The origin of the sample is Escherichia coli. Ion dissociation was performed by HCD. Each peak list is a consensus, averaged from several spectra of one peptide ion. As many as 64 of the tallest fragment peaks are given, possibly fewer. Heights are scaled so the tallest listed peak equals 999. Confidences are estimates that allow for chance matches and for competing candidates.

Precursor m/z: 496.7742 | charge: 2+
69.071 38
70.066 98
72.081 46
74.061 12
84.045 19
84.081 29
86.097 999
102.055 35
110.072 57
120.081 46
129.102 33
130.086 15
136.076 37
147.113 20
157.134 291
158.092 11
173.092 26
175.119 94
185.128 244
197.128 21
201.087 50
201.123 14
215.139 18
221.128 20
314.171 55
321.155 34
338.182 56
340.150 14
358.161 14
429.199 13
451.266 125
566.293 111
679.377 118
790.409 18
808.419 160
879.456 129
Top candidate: IAELDIYR
Estimated confidence: 99%
Modifications: none
Calculated monoisotopic mass: 991.5338 Da
Bond coverage: 7 of 7
Protein match: Enterobactin synthase component F (entF, P11454)
Location: 1259-1266
Residues the ladder does not order: none
Peak identities:
  84.045 imm(E-18)
  86.097 imm(L/I)
  102.055 imm(E)
  136.076 imm(Y)
  157.134 a2
  158.092 y1-17
  173.092 internal AE-28
  175.119 y1
  185.128 b2
  201.087 internal AE
  314.171 b3
  321.155 y2-17
  338.182 y2
  340.150 internal ELD-18
  358.161 internal ELD
  429.199 internal AELD
  451.266 y3
  566.293 y4
  679.377 y5
  790.409 y6-18
  808.419 y6
  879.456 y7